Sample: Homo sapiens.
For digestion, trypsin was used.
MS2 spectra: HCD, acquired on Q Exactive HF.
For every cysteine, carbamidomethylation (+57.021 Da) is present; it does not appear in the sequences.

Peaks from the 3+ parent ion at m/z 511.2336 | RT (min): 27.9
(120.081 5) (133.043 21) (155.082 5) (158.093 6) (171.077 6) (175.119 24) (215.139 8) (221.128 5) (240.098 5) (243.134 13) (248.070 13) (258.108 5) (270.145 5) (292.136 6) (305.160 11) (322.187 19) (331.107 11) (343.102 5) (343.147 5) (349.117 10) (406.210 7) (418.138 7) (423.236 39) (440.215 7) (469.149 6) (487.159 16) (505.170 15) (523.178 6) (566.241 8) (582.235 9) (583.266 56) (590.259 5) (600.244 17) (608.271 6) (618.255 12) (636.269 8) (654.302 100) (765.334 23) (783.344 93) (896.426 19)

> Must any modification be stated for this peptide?
No, none.

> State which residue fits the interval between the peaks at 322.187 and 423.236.
The gap amounts to 101.049; the matching residue is threonine (T) at residue mass 101.048.

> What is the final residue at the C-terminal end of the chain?
Arginine [R].

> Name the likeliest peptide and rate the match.
  CSTSSLLEACTFR (high, 99%)

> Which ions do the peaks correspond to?
F immonium at 120.081, a1 at 133.043, y1-NH3 at 158.093, y1 at 175.119, LE-CO internal at 215.139, LE internal at 243.134, b2 at 248.070, y4++ at 292.136, y2-NH3 at 305.160, y2 at 322.187, b3-H2O at 331.107, b3 at 349.117, y3-NH3 at 406.210, b4-H2O at 418.138, y3 at 423.236, b5-H2O at 505.170, b5 at 523.178, y4-NH3 at 566.241, y4 at 583.266, a6 at 608.271, b6-H2O at 618.255, b6 at 636.269, y5 at 654.302, y6-H2O at 765.334, y6 at 783.344, y7 at 896.426

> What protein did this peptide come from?
Serotransferrin (TF, P02787), residues 684 to 696.

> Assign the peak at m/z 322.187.
The ion y2 accounts for m/z 322.187: the last 2 residues (FR), charge 1+.